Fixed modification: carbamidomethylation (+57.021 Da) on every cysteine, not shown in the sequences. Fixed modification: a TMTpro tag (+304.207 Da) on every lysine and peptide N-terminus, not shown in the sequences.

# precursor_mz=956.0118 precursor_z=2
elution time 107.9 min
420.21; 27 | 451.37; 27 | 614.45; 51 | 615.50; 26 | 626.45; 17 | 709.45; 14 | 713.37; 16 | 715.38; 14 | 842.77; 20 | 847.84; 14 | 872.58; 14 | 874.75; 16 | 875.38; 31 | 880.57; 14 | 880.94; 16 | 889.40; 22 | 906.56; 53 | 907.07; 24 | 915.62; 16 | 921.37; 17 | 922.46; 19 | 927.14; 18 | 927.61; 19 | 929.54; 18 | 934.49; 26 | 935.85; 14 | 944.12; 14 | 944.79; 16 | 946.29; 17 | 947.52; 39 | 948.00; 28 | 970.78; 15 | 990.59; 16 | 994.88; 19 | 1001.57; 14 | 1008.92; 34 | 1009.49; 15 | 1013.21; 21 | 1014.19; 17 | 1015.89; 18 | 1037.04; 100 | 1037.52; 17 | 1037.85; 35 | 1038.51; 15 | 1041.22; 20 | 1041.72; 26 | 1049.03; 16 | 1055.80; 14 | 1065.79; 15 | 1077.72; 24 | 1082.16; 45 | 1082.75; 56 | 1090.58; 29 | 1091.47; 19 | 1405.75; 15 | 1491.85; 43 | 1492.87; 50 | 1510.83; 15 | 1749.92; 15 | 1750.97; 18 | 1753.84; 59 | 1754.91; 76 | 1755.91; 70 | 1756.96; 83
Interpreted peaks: 1090.58 (y9), 1491.85 (y13), 420.21 (b1 +D), 922.46 (b6), 1510.83 (b11), 1091.47 (y9 13C)
Possible peptides:
#1 DSNSLTTNIMEILR (90%)
Modifications: only the fixed ones
Theoretical neutral mass: 1910.0104 Da
Precursor mass error: -0.7 ppm
Measured neutral mass: 1910.009 Da
Order taken from the database: S2-L5, T7-E11, I12-R14

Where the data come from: The specimen is from Macaca mulatta. Sample conditions: run type: fraction series; material: seminal fluid; mixed conditions: pre-THC, moderate THC, heavy THC and post-discontinuation samples plus pooled reference. Peptides were generated by digestion with trypsin. Mass spectrometer: Orbitrap Fusion. The fragment scans are low resolution (about ±0.5 m/z).